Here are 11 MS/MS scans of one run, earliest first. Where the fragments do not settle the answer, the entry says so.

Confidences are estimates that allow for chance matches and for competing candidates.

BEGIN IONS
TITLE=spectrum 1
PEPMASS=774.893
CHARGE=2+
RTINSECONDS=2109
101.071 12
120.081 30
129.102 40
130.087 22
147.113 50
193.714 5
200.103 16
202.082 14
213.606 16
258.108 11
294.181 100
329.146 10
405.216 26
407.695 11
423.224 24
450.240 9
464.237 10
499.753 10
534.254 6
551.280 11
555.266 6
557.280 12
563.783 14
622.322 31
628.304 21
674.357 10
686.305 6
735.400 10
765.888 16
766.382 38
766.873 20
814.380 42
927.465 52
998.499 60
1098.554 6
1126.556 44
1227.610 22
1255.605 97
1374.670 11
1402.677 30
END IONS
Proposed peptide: SNAQRQEIAQEFK
Confidence: confident, 99%
Lower-ranked matches: -
Protein match: Annexin A5 (Anxa5, P48036)
Taxon: Mus musculus
Observed mass: 1547.771 Da
Order taken from the database: S1-N2, A3-R5, Q6-E7
Interpreted peaks: 147.113 [y1], 294.181 [y2], 423.224 [y3], 551.280 [y4], 622.322 [y5], 735.400 [y6], 674.357 [y11++], 202.082 [b2], 557.280 [b5], 814.380 [b7], 407.695 [b7++], 927.465 [b8], 464.237 [b8++], 998.499 [b9], 499.753 [b9++], 1126.556 [b10], 563.783 [b10++], 1255.605 [b11], 628.304 [b11++], 1402.677 [b12], 129.102 [y1-H2O], 130.087 [y1-NH3], 405.216 [y3-H2O], 534.254 [y4-NH3], 555.266 [b10-NH3++], 1227.610 [a11], 1374.670 [a12], 765.888 [precursor-H2O++], 766.382 [precursor-NH3++], 200.103 [internal AQ], 258.108 [internal QE], 329.146 [internal AQE], 101.071 [imm Q], 120.081 [imm F]

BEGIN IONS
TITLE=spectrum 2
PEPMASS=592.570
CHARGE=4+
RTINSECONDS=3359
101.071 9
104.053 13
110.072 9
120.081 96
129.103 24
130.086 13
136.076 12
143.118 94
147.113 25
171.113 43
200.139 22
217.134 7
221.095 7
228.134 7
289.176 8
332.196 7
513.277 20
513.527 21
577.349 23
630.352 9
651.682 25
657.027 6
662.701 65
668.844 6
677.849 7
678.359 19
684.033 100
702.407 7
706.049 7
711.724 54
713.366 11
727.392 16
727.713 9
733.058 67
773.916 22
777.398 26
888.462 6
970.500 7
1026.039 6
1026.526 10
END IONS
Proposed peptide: AVFPSIVGRPRHQGVM(ox)VGMGQK
Confidence: doubtful, 35%
Lower-ranked matches: AVFPSIVGRPRHQGVMVGM(ox)GQK, doubtful, 20%
Observed mass: 2366.251 Da
Interpreted peaks (first sequence): 147.113 [y1], 332.196 [y3], 651.682 [y18+++], 684.033 [y19+++], 513.277 [y19++++], 733.058 [y20+++], 171.113 [b2], 129.103 [y1-H2O], 130.086 [y1-NH3], 143.118 [a2], 101.071 [imm Q], 104.053 [imm M], 110.072 [imm H], 120.081 [imm F], 513.527 [y19++++ M+1]

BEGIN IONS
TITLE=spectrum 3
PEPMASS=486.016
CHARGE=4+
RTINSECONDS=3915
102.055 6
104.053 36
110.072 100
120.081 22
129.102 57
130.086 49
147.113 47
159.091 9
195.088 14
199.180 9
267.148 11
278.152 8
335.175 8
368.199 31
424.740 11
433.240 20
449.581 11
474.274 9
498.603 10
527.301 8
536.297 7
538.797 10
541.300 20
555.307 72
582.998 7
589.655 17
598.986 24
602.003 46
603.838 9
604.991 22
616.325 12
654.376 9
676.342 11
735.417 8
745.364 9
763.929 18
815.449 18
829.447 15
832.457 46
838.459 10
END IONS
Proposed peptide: HGVGRIDIVENRFIGMK
Confidence: fairly confident, 90%
Lower-ranked matches: -
Protein match: Argininosuccinate synthase (Ass1, P16460)
Taxon: Mus musculus
Observed mass: 1940.035 Da
Order taken from the database: V3-D7, N11-R12
Interpreted peaks: 147.113 [y1], 278.152 [y2], 335.175 [y3], 433.240 [y7++], 603.838 [y10++], 582.998 [y15+++], 602.003 [y16+++], 195.088 [b2], 368.199 [b7++], 424.740 [b8++], 474.274 [b9++], 538.797 [b10++], 449.581 [b12+++], 498.603 [b13+++], 536.297 [b14+++], 832.457 [b15++], 555.307 [b15+++], 598.986 [b16+++], 129.102 [y1-H2O], 130.086 [y1-NH3], 815.449 [y14-H2O++], 102.055 [imm E], 104.053 [imm M], 110.072 [imm H], 120.081 [imm F]

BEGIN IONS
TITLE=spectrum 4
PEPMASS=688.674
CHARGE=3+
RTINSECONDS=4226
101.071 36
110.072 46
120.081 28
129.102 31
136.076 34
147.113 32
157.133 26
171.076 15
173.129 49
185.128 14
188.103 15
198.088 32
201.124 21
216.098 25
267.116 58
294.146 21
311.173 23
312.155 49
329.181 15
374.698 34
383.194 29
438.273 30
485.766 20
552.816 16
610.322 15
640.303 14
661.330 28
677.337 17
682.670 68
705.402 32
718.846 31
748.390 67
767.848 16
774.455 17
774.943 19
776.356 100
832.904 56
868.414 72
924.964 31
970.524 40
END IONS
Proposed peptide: QSIAIDDCTFHQCVRLSK
Confidence: confident, 99%
Lower-ranked matches: -
Protein match: AP-2 complex subunit mu (Ap2m1, P84091)
Taxon: Mus musculus
Observed mass: 2063.000 Da
Order taken from the database: Q1-S2, C8-F10, H11-Q12, C13-S17
Interpreted peaks: 147.113 [y1], 705.402 [y6], 970.524 [y8], 485.766 [y8++], 661.330 [y11++], 718.846 [y12++], 776.356 [y13++], 832.904 [y14++], 868.414 [y15++], 924.964 [y16++], 216.098 [b2], 329.181 [b3], 129.102 [y1-H2O], 767.848 [y13-NH3++], 198.088 [b2-H2O], 311.173 [b3-H2O], 312.155 [b3-NH3], 383.194 [b4-NH3], 610.322 [b6-H2O], 101.071 [a1], 188.103 [a2], 682.670 [precursor-H2O+++], 157.133 [internal IA-CO], 173.129 [internal SI-CO], 185.128 [internal IA], 201.124 [internal SI], 110.072 [imm H], 120.081 [imm F]

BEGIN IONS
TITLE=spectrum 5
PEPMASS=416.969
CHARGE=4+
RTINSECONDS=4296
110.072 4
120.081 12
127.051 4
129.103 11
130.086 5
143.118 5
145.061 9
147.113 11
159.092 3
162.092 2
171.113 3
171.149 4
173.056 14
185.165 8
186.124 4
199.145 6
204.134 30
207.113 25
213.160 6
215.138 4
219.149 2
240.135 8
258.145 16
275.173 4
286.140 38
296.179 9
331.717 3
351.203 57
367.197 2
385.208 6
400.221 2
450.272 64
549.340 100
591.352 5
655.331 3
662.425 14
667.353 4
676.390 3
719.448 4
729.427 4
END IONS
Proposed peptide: SFPSELHLVHWNAK
Confidence: tentative, 60%
Lower-ranked matches: -
Observed mass: 1663.847 Da
Interpreted peaks: 147.113 [y1], 655.331 [y5], 667.353 [y11++], 129.103 [y1-H2O], 130.086 [y1-NH3], 207.113 [a2], 110.072 [imm H], 120.081 [imm F], 159.092 [imm W]
Probably co-isolated: DGLVVFGK (2+, m/z 417.74): 173.056 [b2], 204.134 [y2], 286.140 [b3], 351.203 [y3], 385.208 [b4], 450.272 [y4], 549.340 [y5], 662.425 [y6], 719.448 [y7]

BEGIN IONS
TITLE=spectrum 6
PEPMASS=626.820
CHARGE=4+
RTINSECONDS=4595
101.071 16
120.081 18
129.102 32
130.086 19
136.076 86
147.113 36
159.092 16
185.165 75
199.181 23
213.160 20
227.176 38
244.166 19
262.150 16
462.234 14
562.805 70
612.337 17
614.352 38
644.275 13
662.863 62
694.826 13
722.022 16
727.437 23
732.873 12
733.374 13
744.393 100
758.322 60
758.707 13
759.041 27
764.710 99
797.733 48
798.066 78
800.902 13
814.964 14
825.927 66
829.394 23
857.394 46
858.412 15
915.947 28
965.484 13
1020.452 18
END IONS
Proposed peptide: IVQEDRAVESRTTDLLTDWEK
Confidence: fairly confident, 90%
Lower-ranked matches: -
Protein match: Cytoplasmic dynein 1 heavy chain 1 (Dync1h1, Q9JHU4)
Taxon: Mus musculus
Observed mass: 2503.251 Da
Order taken from the database: E4-E9, S10-D14, L15-D18, W19-E20
Interpreted peaks: 147.113 [y1], 462.234 [y3], 732.873 [y12++], 722.022 [y18+++], 764.710 [y19+++], 797.733 [y20+++], 213.160 [b2], 800.902 [b14++], 129.102 [y1-H2O], 130.086 [y1-NH3], 185.165 [a2], 101.071 [imm Q], 159.092 [imm W], 733.374 [y12++ M+1], 798.066 [y20+++ M+1]
Probably co-isolated: RGWDENVYYTVPLVRHMESR (4+, m/z 627.56): 262.150 [y2], 644.275 [b5], 758.322 [b6], 857.394 [b7], 1020.452 [b8]

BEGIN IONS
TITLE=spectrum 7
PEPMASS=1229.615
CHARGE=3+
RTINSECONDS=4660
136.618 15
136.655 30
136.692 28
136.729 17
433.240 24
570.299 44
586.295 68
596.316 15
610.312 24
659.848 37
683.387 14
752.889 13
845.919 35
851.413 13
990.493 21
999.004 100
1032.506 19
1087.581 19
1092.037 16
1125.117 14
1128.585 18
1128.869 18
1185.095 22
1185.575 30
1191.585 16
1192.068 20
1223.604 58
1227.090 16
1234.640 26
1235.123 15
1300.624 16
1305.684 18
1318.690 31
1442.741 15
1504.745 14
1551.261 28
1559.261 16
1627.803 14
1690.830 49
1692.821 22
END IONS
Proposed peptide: SGARVDHQTGPIVWGEPGTNGQHAFYQLIHQGTK
Confidence: fairly confident, 90%
Lower-ranked matches: -
Protein match: Glucose-6-phosphate isomerase (Gpi, P06745)
Taxon: Mus musculus
Observed mass: 3685.823 Da
Order taken from the database: S1-D6, H7-Q8, T9-I12, G15-E16, P17-Q22, Y26-L28, Q31-K34
Interpreted peaks: 433.240 [y4], 570.299 [y5], 683.387 [y6], 1087.581 [y9], 1234.640 [y10], 1305.684 [y11], 1442.741 [y12], 999.004 [y18++], 1092.037 [y20++], 1185.095 [y21++], 1551.261 [y28++], 586.295 [b6], 851.413 [b8], 610.312 [b12++], 1318.690 [b13], 659.848 [b13++], 1504.745 [b14], 752.889 [b14++], 1690.830 [b16], 845.919 [b16++], 1191.585 [b23++], 1227.090 [b24++], 1300.624 [b25++], 1559.261 [b29++], 990.493 [y18-NH3++], 1223.604 [precursor-H2O+++]

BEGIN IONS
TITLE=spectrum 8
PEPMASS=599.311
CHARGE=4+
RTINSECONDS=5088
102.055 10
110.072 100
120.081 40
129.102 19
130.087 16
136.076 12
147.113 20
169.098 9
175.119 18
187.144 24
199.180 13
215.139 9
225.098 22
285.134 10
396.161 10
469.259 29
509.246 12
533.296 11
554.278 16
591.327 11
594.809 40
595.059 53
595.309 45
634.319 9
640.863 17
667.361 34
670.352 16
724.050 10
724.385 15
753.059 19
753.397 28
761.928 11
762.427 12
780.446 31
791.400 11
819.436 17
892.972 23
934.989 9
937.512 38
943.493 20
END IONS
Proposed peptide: HSGNITFDEIVNIARQMRHR
Confidence: confident, 99%
Lower-ranked matches: -
Protein match: Large ribosomal subunit protein uL11 (Rpl12, P35979)
Taxon: Mus musculus
Observed mass: 2393.215 Da
Order taken from the database: G3-N4, E9-I10, N12-H19
Interpreted peaks: 175.119 [y1], 591.327 [y9++], 640.863 [y10++], 761.928 [y12++], 819.436 [y13++], 892.972 [y14++], 943.493 [y15++], 724.050 [y18+++], 753.059 [y19+++], 225.098 [b2], 396.161 [b4], 509.246 [b5], 934.989 [y15-NH3++], 594.809 [precursor-H2O++++], 595.059 [precursor-NH3++++], 187.144 [internal IT-CO], 215.139 [internal IT], 102.055 [imm E], 110.072 [imm H], 120.081 [imm F], 595.309 [precursor-NH3++++ M+1], 724.385 [y18+++ M+1], 753.397 [y19+++ M+1], 762.427 [y12++ M+1]

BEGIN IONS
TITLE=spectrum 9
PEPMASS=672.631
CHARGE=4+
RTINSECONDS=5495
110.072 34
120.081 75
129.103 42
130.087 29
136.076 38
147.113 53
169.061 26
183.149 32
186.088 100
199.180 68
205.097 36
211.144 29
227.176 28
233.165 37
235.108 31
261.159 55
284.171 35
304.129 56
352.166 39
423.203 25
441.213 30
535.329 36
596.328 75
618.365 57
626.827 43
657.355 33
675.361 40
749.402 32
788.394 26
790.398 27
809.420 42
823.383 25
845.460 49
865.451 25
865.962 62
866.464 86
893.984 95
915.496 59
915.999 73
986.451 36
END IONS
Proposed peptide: IIPLYSTLPPQQQQRIFEPPPPK
Confidence: tentative, 60%
Lower-ranked matches: -
Observed mass: 2686.495 Da
Interpreted peaks: 147.113 [y1], 535.329 [y5], 845.460 [y14++], 893.984 [y15++], 596.328 [y15+++], 227.176 [b2], 129.103 [y1-H2O], 130.087 [y1-NH3], 199.180 [a2], 120.081 [imm F], 136.076 [imm Y]

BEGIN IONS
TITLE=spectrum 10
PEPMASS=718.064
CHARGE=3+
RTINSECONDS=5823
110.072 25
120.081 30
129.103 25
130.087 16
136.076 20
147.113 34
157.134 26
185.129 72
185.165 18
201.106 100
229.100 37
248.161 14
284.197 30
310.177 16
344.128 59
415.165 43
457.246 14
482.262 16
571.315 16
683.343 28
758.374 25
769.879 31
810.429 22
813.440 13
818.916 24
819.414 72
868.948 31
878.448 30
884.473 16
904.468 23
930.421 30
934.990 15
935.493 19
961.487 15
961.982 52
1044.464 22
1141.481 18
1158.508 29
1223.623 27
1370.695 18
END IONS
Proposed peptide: IAVIGQSLFGQEVYCQLRK
Confidence: fairly confident, 90%
Lower-ranked matches: -
Protein match: Cytosolic 10-formyltetrahydrofolate dehydrogenase (Aldh1l1, Q8R0Y6)
Taxon: Mus musculus
Observed mass: 2151.170 Da
Order taken from the database: I1-A2, G5-L8, G10-V13, Y14-R18
Interpreted peaks: 147.113 [y1], 810.429 [y6], 1223.623 [y10], 1370.695 [y11], 878.448 [y15++], 934.990 [y16++], 185.129 [b2], 284.197 [b3], 129.103 [y1-H2O], 130.087 [y1-NH3], 157.134 [a2], 120.081 [imm F], 136.076 [imm Y], 935.493 [y16++ M+1]
Probably co-isolated: VTEQLIEAINNGDFEAYTK (3+, m/z 719.03): 248.161 [y2], 482.262 [y4], 758.374 [y6], 813.440 [b7], 884.473 [b8], 930.421 [y8], 1044.464 [y9], 1158.508 [y10]

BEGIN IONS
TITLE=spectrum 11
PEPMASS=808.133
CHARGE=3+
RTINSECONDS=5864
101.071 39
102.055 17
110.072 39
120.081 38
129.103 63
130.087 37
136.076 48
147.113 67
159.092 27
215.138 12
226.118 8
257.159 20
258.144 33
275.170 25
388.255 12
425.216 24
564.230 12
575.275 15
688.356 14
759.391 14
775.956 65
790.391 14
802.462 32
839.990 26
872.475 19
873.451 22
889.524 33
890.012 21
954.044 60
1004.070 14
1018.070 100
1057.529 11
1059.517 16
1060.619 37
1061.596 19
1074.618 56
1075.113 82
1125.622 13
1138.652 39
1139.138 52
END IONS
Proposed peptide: LTELQLRARQLLDQVEQIQK
Confidence: fairly confident, 90%
Lower-ranked matches: -
Protein match: Transmembrane emp24 domain-containing protein 4 (Tmed4, Q8R1V4)
Taxon: Mus musculus
Observed mass: 2421.377 Da
Order taken from the database: L1-T2, E3-D13
Interpreted peaks: 147.113 [y1], 275.170 [y2], 388.255 [y3], 872.475 [y7], 215.138 [b2], 775.956 [b13++], 839.990 [b14++], 889.524 [b15++], 954.044 [b16++], 1018.070 [b17++], 1074.618 [b18++], 1138.652 [b19++], 129.103 [y1-H2O], 130.087 [y1-NH3], 257.159 [y2-H2O], 258.144 [y2-NH3], 802.462 [precursor-NH3+++], 101.071 [imm Q], 102.055 [imm E], 1075.113 [b18++ M+1]

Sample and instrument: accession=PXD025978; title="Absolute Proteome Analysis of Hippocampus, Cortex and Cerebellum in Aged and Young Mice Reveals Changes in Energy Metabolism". organism=Mus musculus. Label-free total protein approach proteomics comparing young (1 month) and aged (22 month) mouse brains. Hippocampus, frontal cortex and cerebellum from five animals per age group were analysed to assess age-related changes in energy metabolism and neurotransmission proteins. Sample details: strain: C57BL/10J; extract: SDS lysate, MED FASP LysC and trypsin digest. Proteolytic enzyme: trypsin. Acquired on Q Exactive HF with HCD.